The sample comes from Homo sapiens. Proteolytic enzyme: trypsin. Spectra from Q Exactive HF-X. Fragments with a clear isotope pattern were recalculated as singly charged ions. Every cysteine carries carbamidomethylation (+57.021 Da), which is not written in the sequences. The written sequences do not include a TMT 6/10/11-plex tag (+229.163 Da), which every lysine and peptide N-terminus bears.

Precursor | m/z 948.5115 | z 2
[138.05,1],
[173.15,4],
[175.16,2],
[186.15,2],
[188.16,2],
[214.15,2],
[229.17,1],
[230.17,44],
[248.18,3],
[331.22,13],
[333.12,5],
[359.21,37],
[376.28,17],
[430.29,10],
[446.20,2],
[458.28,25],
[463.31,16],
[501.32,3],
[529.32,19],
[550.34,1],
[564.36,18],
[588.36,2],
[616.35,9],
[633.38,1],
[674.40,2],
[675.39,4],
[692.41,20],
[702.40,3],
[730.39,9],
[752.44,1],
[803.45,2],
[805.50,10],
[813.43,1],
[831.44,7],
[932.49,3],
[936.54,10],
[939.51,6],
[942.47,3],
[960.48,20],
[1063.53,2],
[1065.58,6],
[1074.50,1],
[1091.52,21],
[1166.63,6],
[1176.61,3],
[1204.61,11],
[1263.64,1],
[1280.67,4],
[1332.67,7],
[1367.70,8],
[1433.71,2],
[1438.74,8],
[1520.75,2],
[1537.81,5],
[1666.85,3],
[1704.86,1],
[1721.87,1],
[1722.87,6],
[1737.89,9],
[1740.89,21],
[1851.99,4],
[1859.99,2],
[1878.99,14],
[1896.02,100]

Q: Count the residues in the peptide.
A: It has 13 residues.

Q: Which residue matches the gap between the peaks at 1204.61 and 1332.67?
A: The gap is 128.06, which matches glutamine (Q), residue mass 128.06.

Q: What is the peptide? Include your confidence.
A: EVASNTEMIQTSK - 99%

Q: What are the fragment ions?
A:
- 230.17: whole tag
- 331.22: a1
- 359.21: b1
- 376.28: y1
- 430.29: a2
- 458.28: b2
- 463.31: y2
- 501.32: a3
- 529.32: b3
- 564.36: y3
- 588.36: a4
- 616.35: b4
- 674.40: y4-H2O
- 675.39: y4-NH3
- 692.41: y4
- 702.40: a5
- 730.39: b5
- 803.45: a6
- 805.50: y5
- 813.43: b6-H2O
- 831.44: b6
- 932.49: a7
- 936.54: y6
- 939.51: precursor-H2O(2+)
- 942.47: b7-H2O
- 960.48: b7
- 1063.53: a8
- 1065.58: y7
- 1074.50: b8-NH3
- 1091.52: b8
- 1166.63: y8
- 1176.61: a9
- 1204.61: b9
- 1263.64: y9-NH3
- 1280.67: y9
- 1332.67: b10
- 1367.70: y10
- 1433.71: b11
- 1438.74: y11
- 1520.75: b12
- 1537.81: y12
- 1896.02: precursor

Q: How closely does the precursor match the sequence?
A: Calculated m/z: 948.5111; error: +0.5 ppm.

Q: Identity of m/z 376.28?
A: You are looking at y1 at m/z 376.28, which corresponds to the last residue (K), charge 1+.